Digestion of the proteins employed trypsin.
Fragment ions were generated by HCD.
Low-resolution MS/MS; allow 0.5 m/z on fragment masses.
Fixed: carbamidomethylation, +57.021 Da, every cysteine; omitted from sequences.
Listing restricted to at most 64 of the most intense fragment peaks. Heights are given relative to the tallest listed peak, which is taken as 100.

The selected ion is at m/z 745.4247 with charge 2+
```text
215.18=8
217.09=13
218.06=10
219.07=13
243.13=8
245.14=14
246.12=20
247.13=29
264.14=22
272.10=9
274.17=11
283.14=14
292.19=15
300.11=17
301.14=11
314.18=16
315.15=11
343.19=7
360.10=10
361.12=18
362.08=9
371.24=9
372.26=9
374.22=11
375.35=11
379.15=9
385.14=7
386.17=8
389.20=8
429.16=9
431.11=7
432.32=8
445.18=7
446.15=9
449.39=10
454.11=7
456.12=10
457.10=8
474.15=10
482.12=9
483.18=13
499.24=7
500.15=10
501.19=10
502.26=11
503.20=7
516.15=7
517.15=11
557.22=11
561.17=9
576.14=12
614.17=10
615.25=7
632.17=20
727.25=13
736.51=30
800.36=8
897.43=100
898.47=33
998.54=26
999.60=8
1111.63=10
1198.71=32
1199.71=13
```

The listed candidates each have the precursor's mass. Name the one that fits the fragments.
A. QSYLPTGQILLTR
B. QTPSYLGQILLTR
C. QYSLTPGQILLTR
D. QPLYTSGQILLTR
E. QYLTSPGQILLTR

It's C: QYSLTPGQILLTR.

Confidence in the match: 99%
Peak annotations: y8 897.43, y8+i 898.47, y11 1198.71, precursor-H2O^2 736.51, y9 998.54, a2 264.14, b3-H2O 361.12, b2 292.19, y11+i 1199.71, b5-NH3 576.14, b2-H2O 274.17, y4 502.26, y10 1111.63, y8^2 449.39, b4-H2O 474.15, b3 379.15, y6^2 or y3-NH3 372.26, y3-H2O 371.24, y9+i 999.60, y3 389.20, y7 800.36